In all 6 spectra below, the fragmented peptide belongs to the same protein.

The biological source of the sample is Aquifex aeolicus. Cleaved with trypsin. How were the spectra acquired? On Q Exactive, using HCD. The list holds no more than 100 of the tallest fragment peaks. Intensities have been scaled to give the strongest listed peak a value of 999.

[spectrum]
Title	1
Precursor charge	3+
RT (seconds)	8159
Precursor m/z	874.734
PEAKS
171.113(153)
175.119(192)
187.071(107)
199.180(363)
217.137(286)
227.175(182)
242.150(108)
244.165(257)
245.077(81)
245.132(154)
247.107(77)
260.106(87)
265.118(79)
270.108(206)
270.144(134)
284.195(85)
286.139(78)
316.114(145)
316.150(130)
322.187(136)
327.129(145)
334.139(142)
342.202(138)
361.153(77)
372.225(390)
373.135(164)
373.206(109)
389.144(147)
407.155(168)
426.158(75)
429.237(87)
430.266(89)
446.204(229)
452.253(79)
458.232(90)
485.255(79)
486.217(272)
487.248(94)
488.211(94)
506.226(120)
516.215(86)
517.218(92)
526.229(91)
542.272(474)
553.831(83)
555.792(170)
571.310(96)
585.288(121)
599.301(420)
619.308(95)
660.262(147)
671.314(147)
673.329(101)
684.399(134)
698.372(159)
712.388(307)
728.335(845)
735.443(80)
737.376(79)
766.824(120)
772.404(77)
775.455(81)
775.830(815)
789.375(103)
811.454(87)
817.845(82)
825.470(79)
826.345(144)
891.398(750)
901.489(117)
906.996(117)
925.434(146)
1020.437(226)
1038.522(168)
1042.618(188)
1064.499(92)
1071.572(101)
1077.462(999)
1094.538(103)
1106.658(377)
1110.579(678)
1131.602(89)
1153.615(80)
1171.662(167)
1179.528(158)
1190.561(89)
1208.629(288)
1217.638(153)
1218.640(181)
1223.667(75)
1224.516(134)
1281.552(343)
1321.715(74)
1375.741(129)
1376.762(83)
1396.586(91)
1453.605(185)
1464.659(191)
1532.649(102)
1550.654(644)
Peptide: LIDEAGIVC(+57.02)TPGN(+0.98)GFGEYGEGYFR, 0.98
Peak identities:
m/z 171.113: internal GI
m/z 175.119: y(1)
m/z 187.071: internal GE
m/z 199.180: a(2)
m/z 227.175: b(2)
m/z 242.150: internal AGI
m/z 245.077: internal DE
m/z 260.106: internal VC(+57.02)
m/z 270.108: internal PGN(+0.98)
m/z 316.114: internal DEA
m/z 322.187: y(2)
m/z 327.129: internal PGN(+0.98)G
m/z 334.139: internal FGE
m/z 342.202: b(3)
m/z 361.153: internal VC(+57.02)T
m/z 373.135: internal DEAG
m/z 407.155: internal GEYG
m/z 446.204: y(7)^2
m/z 485.255: y(3)
m/z 571.310: a(6)
m/z 599.301: b(6)
m/z 671.314: y(5)
m/z 712.388: b(7)
m/z 728.335: y(6)
m/z 766.824: y(14)-H2O^2
m/z 775.830: y(14)^2
m/z 811.454: b(8)
m/z 817.845: y(15)-NH3^2
m/z 891.398: y(7)
m/z 1020.437: y(8)
m/z 1077.462: y(9)
m/z 1281.552: y(11)
m/z 1396.586: y(12)
m/z 1453.605: y(13)
m/z 1532.649: y(14)-H2O
m/z 1550.654: y(14)

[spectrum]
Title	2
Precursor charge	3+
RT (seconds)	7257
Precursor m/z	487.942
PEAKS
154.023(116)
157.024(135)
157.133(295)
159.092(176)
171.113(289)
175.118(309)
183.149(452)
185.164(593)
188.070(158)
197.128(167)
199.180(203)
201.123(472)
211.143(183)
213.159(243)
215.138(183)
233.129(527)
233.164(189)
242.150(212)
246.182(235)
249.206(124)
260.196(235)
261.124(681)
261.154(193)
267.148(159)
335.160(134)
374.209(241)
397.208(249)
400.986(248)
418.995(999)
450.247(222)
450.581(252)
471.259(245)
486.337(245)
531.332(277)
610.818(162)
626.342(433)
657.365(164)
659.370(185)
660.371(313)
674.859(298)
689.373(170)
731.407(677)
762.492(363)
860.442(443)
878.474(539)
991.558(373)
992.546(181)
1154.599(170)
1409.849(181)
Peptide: LPPYLFAELDRK, 0.99
Peak identities:
m/z 183.149: a(2)
m/z 211.143: b(2)
m/z 374.209: internal PYL
m/z 450.247: y(11)^3
m/z 450.581: y(11)^3 M+1
m/z 471.259: b(4)
m/z 531.332: y(4)
m/z 626.342: y(10)^2
m/z 660.371: y(5)
m/z 674.859: y(11)^2
m/z 731.407: b(6)
m/z 878.474: y(7)
m/z 991.558: y(8)
m/z 1154.599: y(9)

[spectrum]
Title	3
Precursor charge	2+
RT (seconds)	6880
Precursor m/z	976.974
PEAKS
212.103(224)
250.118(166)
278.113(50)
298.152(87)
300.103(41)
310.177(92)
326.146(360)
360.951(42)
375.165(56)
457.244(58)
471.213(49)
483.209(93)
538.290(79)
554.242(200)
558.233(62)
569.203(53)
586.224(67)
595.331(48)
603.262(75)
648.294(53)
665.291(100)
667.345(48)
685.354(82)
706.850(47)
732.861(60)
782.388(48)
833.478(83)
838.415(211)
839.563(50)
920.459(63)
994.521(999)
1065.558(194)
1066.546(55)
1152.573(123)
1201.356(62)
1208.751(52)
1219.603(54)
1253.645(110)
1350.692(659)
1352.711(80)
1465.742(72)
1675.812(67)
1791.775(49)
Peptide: NYPNNPTSAPPTLEFYK, 0.99
Peak identities:
m/z 212.103: internal PN
m/z 250.118: a(2)
m/z 278.113: b(2)
m/z 310.177: y(2)
m/z 326.146: internal PNN
m/z 375.165: b(3)
m/z 457.244: y(3)
m/z 586.224: b(5)-NH3
m/z 603.262: b(5)
m/z 667.345: y(12)-NH3^2
m/z 685.354: internal PPTLEF
m/z 732.861: y(13)^2
m/z 838.415: y(15)^2
m/z 994.521: y(8)
m/z 1065.558: y(9)
m/z 1152.573: y(10)
m/z 1253.645: y(11)
m/z 1350.692: y(12)
m/z 1675.812: y(15)

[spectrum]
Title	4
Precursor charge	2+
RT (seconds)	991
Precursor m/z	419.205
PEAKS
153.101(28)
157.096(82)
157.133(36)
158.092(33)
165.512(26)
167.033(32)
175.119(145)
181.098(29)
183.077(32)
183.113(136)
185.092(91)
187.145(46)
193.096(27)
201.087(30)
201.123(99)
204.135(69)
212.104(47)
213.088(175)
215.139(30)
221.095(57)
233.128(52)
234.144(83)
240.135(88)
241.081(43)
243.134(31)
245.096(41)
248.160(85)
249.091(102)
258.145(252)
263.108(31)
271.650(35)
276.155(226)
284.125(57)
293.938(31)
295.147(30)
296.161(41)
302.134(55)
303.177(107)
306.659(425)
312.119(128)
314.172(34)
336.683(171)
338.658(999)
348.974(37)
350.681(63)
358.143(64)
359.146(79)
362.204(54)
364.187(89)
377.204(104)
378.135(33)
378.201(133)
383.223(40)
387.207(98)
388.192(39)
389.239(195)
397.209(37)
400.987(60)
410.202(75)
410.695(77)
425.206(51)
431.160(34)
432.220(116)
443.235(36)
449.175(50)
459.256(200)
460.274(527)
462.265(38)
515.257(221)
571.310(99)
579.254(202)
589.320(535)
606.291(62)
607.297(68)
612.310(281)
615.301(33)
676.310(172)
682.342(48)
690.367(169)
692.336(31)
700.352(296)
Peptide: M(+15.99)TEALEK, 0.98
Peak identities:
m/z 185.092: b(2)-CH4SO
m/z 221.095: a(2)
m/z 249.091: b(2)
m/z 258.145: y(2)-H2O
m/z 276.155: y(2)
m/z 284.125: internal TEA-H2O
m/z 296.161: internal EAL-H2O
m/z 302.134: internal TEA
m/z 314.172: internal EAL
m/z 336.683: y(6)-H2O^2
m/z 378.135: b(3)
m/z 387.207: p-CH4SO^2
m/z 389.239: y(3)
m/z 410.202: p-H2O^2
m/z 410.695: p-NH3^2
m/z 431.160: b(4)-H2O
m/z 449.175: b(4)
m/z 460.274: y(4)
m/z 571.310: y(5)-H2O
m/z 589.320: y(5)
m/z 690.367: y(6)

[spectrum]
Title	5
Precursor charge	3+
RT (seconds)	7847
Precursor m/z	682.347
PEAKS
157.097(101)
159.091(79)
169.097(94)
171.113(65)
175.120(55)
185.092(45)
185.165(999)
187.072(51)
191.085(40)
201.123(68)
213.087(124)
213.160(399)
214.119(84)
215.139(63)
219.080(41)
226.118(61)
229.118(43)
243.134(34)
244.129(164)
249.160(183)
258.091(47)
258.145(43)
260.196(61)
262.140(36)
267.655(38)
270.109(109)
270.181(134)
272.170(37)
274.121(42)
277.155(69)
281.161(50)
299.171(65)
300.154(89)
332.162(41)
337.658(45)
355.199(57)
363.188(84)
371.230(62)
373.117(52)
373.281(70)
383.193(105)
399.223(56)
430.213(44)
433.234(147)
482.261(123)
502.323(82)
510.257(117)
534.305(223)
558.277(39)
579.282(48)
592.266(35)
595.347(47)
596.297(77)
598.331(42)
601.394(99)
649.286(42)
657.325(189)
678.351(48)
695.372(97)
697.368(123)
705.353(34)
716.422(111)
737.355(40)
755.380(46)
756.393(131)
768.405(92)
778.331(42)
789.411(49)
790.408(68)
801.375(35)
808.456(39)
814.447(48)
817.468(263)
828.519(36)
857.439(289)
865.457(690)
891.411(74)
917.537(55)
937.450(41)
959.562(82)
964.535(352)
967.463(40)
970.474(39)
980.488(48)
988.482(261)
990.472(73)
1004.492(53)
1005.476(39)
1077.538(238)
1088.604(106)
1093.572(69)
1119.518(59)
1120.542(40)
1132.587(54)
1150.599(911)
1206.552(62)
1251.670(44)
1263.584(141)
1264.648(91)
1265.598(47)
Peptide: VNPGDIVLC(+57.02)PDPAYPVYR, 0.99
Peak identities:
m/z 175.120: y(1)
m/z 214.119: b(2)
m/z 267.655: y(4)^2
m/z 433.234: y(7)^2
m/z 534.305: y(4)
m/z 579.282: b(6)-NH3
m/z 596.297: b(6)
m/z 678.351: b(7)-NH3
m/z 695.372: b(7)
m/z 697.368: y(5)
m/z 768.405: y(6)
m/z 808.456: b(8)
m/z 865.457: y(7)
m/z 980.488: y(8)
m/z 1077.538: y(9)

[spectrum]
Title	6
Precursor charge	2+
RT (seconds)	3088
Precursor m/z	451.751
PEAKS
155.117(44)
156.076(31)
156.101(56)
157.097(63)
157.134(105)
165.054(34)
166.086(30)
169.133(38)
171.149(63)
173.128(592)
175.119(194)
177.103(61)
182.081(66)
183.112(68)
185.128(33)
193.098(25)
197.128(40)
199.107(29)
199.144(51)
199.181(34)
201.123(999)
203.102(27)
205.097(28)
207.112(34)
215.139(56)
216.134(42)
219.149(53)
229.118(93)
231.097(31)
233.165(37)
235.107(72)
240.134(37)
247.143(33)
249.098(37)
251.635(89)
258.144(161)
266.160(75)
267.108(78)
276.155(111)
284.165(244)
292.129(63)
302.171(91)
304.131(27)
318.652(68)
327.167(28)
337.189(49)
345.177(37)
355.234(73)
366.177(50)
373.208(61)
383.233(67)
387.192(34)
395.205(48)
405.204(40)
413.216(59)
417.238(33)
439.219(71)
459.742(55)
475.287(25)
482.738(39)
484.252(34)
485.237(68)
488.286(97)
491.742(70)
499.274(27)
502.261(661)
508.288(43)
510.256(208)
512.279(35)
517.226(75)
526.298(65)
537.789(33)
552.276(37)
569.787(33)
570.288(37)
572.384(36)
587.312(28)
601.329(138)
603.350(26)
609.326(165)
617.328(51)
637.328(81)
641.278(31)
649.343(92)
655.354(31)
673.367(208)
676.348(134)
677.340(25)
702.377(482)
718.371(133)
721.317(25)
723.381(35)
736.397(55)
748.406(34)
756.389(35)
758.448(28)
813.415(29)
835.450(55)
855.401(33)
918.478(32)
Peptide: SLTVPTER, 0.98
Peak identities:
m/z 169.133: internal VP-CO
m/z 173.128: a(2)
m/z 175.119: y(1)
m/z 183.112: b(2)-H2O
m/z 197.128: internal VP
m/z 199.107: internal PT
m/z 201.123: b(2)
m/z 203.102: internal TE-CO
m/z 215.139: internal LT
m/z 231.097: internal TE
m/z 251.635: y(4)^2
m/z 302.171: b(3)
m/z 484.252: y(4)-H2O
m/z 485.237: y(4)-NH3
m/z 502.261: y(4)
m/z 601.329: y(5)
m/z 702.377: y(6)

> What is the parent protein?
LL-diaminopimelate aminotransferase (dapL, O66630).

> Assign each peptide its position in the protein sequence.
LPPYLFAELDRK (11-22), VNPGDIVLCPDPAYPVYR (114-131), NYPNNPTSAPPTLEFYK (173-189), MTEALEK (305-311), LIDEAGIVCTPGNGFGEYGEGYFR (342-365), SLTVPTER (367-374).

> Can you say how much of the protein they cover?
The protein has 387 residues and they cover 86 of them (22%).